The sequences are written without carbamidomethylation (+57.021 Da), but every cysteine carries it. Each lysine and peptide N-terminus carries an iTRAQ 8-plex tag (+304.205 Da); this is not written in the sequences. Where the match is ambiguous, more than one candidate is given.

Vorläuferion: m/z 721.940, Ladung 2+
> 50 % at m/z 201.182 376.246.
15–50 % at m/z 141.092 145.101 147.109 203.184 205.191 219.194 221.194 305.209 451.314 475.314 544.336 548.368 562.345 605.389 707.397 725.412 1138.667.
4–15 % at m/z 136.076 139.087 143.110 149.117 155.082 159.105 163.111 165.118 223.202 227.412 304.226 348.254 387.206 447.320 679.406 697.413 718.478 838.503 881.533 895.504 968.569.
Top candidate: AVSYLGPK
ID confidence: 0.99
Next best: -
Modified residues: only the fixed ones
Monoisotopic mass: 1441.8754 Da
Explained intensity: 56%
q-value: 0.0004
Neutral mass: 1441.865 Da
Stretches of unproven order: none
Identified fragments: 376.246 b1+, 475.314 b2+, 605.389 y3+, 562.345 b3+, 548.368 y2+, 544.336 b3-H2O+, 725.412 b4+, 305.209 tag ion, 451.314 y1+, 707.397 b4-H2O+, 697.413 a4+, 895.504 b6+, 838.503 b5+, 447.320 a2+, 718.478 y4+, 136.076 immonium Y, 348.254 a1+, 968.569 y6+, 881.533 y5+

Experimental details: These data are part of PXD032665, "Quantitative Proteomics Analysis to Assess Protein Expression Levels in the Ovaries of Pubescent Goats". Sample source (organism): Capra hircus. Recorded for this sample: strain: Anhui white goat; material: ovary; itraq mix: prepubertal and pubertal ovaries. The digesting enzyme was trypsin. Spectrometer: Q Exactive HF.